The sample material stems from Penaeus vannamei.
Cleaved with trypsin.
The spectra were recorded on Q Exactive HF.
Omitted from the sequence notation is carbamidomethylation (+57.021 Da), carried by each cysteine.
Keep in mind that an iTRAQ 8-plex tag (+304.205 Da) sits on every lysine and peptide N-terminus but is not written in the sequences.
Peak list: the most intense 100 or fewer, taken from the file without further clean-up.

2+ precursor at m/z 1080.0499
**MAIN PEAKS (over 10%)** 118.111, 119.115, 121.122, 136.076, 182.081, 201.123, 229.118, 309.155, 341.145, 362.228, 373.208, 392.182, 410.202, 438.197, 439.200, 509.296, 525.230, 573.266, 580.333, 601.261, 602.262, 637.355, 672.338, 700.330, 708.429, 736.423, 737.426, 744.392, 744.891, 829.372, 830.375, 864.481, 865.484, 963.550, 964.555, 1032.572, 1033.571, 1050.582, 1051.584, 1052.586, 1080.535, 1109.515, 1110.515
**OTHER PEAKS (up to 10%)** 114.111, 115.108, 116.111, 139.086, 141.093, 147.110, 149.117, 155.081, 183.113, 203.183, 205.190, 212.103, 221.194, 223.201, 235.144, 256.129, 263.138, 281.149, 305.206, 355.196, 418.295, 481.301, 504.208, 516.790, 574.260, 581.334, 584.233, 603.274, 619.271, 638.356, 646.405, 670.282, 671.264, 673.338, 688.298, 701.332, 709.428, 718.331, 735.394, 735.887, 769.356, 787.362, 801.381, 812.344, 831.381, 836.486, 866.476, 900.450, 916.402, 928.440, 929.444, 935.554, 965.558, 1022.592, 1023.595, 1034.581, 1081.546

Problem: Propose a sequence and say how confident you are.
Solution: GFAGVQVSPPNEYVEVY
Reliability: 0.99

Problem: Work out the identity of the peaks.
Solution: reporter ion (114.111) | reporter ion (115.108) | reporter ion (116.111) | reporter ion (118.111) | reporter ion (119.115) | reporter ion (121.122) | imm(Y) (136.076) | y1 (182.081) | internal VE-CO (201.123) | internal PN (212.103) | internal VE (229.118) | y2-H2O (263.138) | y2 (281.149) | internal PPN (309.155) | internal PNE (341.145) | b1 (362.228) | y3-H2O (392.182) | internal PPNE (438.197) | internal PPNE+i (439.200) | a2 (481.301) | internal PNEY (504.208) | b2 (509.296) | b3 (580.333) | b3+i (581.334) | internal PPNEY (601.261) | internal PPNEY+i (602.262) | internal PNEYV (603.274) | b4 (637.355) | b4+i (638.356) | internal PPNEYV (700.330) | internal PPNEYV+i (701.332) | a5 (708.429) | a5+i (709.428) | b5 (736.423) | b5+i (737.426) | a6 (836.486) | b6 (864.481) | b6+i (865.484) | a7 (935.554) | b7 (963.550) | b7+i (964.555) | b7+2i (965.558) | a8 (1022.592) | a8+i (1023.595) | b8-H2O (1032.572) | b8-H2O+i (1033.571) | b8-H2O+2i (1034.581) | b8 (1050.582) | b8+i (1051.584) | b8+2i (1052.586) | y9 (1109.515) | y9+i (1110.515)

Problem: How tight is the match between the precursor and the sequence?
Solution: Expected m/z 1080.0517; deviation -1.7 ppm.

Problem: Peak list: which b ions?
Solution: b1, b2, b3, b4, b5, b6, b7 and b8.